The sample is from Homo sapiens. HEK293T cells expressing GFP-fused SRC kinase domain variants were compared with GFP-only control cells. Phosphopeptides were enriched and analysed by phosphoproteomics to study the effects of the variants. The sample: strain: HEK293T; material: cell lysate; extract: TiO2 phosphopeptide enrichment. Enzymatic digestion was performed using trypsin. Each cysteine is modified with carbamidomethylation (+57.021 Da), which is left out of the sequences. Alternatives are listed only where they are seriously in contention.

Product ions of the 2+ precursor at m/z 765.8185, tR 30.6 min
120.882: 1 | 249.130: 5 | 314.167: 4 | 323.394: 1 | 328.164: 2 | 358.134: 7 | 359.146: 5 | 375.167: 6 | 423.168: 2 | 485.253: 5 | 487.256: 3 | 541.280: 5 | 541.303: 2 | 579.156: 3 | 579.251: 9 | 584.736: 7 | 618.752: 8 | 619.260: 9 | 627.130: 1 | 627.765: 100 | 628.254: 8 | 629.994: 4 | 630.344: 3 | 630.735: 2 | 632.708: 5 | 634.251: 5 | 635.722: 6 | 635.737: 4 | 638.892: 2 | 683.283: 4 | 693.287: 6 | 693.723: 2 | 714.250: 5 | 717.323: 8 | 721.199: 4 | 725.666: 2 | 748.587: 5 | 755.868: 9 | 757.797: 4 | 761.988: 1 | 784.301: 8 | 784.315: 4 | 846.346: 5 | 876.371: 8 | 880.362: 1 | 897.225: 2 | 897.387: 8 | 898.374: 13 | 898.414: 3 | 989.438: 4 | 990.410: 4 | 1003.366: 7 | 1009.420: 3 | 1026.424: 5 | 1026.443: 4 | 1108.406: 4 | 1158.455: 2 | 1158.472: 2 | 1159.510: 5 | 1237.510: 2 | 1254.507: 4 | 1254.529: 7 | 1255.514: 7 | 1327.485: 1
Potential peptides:
* FEPMELY(ph)GEHAK: 90%
Chemical formula: C66H96N15O23PS
Calculated mass: 1529.6262 Da
Precursor mass error: -2.4 ppm
Cleavages seen: 5 of 11
Organism: Homo sapiens
Measured neutral mass: 1529.622 Da
Order not shown by the fragments: F1-E2, P3-M4, G8-K12
Marked peaks: y5 541.28, y10-H2O 2+ 618.75, y10-NH3 2+ 619.26, y10 2+ 627.77, b5 634.25, y11-H2O 2+ 683.28, y6 784.30, y7-NH3 880.36, y7 897.39, y8-NH3 1009.42, y8 1026.42, y10-NH3 1237.51, y10 1254.53